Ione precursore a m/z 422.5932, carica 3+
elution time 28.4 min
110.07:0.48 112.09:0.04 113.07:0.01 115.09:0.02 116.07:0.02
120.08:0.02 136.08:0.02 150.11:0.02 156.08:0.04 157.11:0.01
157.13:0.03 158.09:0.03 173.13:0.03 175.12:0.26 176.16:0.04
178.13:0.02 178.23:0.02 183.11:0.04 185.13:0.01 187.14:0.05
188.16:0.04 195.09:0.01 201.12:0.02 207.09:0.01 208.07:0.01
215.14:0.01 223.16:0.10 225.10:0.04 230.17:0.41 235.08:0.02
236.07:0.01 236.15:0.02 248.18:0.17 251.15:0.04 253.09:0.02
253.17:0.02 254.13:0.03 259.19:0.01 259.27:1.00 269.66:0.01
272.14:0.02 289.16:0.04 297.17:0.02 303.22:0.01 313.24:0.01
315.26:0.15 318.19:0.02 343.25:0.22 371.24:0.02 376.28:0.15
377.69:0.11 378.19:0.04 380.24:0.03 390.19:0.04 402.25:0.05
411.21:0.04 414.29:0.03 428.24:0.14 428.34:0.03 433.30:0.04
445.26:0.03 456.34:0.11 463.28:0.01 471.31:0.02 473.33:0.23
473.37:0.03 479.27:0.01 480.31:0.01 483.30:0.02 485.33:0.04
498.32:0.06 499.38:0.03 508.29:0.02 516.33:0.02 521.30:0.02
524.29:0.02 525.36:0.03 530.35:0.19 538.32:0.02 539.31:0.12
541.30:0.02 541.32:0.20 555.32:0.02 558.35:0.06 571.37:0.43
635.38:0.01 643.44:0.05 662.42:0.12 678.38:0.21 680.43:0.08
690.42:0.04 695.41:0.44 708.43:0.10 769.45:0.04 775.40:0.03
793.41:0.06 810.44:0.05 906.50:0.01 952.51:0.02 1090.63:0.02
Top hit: [TMT6plex]-LLDHINRR - 99%
Modifications: a TMT 6/10/11-plex tag on the N-terminus | Explained intensity: 51% | From protein: DEAD-box ATP-dependent RNA helicase CshA (cshA, P96614) | Taxon: Bacillus subtilis
What each peak is: 110.07: H immonium; 695.41: y5; 571.37: b3; 230.17: cleaved tag; 175.12: y1; 343.25: b1; 678.38: y5-17; 541.32: y4-17; 315.26: a1; 428.24: y3-17; 456.34: b2; 708.43: b4; 223.16: int. HI-28; 680.43: a4; 793.41: y6-17; 558.35: y4; 810.44: y6; 690.42: b4-18; 112.09: R-17 immonium; 251.15: int. HI; 225.10: int. DH-28; 158.09: y1-17; 445.26: y3; 428.34: a2; 521.30: int. HINR; 253.09: int. DH; 157.11: y1-18; 906.50: y7-17

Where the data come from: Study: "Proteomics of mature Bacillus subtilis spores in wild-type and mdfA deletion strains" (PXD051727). Organism of origin: Bacillus subtilis PY79. Recorded for this sample: strain: PY79; material: mature spores; extract: high pH reversed-phase peptide fraction; fraction: 6. Protease: trypsin. Run on Orbitrap Fusion.